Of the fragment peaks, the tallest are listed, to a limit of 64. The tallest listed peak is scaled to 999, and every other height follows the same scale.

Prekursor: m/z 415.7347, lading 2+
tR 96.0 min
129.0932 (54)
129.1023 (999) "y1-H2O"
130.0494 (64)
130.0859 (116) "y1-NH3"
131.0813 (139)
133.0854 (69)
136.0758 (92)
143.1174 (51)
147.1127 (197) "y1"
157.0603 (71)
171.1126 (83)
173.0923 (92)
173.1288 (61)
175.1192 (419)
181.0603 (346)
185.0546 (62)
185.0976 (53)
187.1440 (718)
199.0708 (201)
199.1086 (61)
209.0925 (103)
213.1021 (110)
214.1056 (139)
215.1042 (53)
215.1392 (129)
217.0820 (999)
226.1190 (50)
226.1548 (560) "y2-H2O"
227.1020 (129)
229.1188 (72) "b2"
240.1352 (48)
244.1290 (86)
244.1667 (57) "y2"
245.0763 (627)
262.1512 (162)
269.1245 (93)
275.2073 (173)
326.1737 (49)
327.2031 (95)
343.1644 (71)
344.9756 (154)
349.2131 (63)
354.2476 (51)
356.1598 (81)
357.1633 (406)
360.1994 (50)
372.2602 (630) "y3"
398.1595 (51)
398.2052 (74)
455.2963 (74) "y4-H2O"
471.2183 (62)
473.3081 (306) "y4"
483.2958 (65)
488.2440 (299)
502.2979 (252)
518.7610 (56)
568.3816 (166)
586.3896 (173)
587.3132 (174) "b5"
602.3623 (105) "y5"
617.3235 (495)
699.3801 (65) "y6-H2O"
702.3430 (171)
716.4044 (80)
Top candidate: LDETKPK
Reliability: strong
Also possible: none close
Modified residues: none
Chemical formula: C36H63N9O13
Backbone bonds with an ion: 5 of 6
Precursor neutral mass: 829.455 Da
Peptide ends: one end was not made by the enzyme

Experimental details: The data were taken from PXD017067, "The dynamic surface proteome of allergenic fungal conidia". The sample: strain: CEA10; material: resting conidia. The digestion used trypsin. Run on Q Exactive.